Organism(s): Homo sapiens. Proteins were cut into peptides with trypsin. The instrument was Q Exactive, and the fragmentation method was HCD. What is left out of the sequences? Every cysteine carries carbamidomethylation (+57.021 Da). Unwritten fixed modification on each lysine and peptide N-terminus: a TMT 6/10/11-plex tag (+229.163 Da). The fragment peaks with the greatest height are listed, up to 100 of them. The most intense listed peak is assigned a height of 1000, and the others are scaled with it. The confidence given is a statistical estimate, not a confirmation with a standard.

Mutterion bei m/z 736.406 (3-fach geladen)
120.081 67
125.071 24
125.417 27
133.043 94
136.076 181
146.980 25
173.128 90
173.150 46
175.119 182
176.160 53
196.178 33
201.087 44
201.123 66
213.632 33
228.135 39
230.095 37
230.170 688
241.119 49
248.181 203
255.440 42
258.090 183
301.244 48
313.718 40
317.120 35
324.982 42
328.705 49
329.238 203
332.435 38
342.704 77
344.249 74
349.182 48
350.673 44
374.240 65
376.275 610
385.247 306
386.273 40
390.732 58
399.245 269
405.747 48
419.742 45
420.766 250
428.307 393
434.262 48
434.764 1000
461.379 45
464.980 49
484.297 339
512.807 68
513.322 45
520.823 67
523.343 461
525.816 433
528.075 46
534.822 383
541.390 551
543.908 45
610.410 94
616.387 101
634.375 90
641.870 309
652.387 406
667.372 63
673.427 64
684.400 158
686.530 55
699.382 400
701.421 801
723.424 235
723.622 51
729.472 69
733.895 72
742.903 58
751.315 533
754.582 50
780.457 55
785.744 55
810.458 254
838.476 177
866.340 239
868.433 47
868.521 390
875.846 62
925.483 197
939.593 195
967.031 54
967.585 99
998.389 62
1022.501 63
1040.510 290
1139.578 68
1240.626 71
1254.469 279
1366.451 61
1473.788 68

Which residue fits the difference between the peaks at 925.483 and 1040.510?
The gap equals 115.027 and corresponds to aspartate (D), which has a residue mass of 115.027.

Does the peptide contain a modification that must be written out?
No modifications to list.

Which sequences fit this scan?
RPSNLAVTVDDSAEFK
Posterior probability: 0.99
Other contenders: -

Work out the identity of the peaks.
120.081 is imm F; 173.128 is int(VT-CO); 201.087 is int(AE); 201.123 is int(VT); 228.135 is int(NL); 230.170 is tag ion; 342.704 is b4++; 376.275 is y1; 385.247 is int(LAVT); 386.273 is b1; 390.732 is b5-NH3++; 399.245 is b5++; 434.764 is b6++; 484.297 is b7++; 523.343 is y2; 525.816 is b8-H2O++; 534.822 is b8++; 634.375 is y3-H2O; 641.870 is b10++; 652.387 is y3; 667.372 is b4-NH3; 684.400 is b4; 699.382 is b11++; 723.424 is y4; 733.895 is b12-H2O++; 742.903 is b12++; 780.457 is b5-NH3; 810.458 is y5; 868.521 is b6; 925.483 is y6; 939.593 is a7; 967.585 is b7; 1022.501 is y7-H2O; 1040.510 is y7; 1139.578 is y8; 1240.626 is y9

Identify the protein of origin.
Roundabout homolog 1 (ROBO1, Q9Y6N7), residues 267 to 282.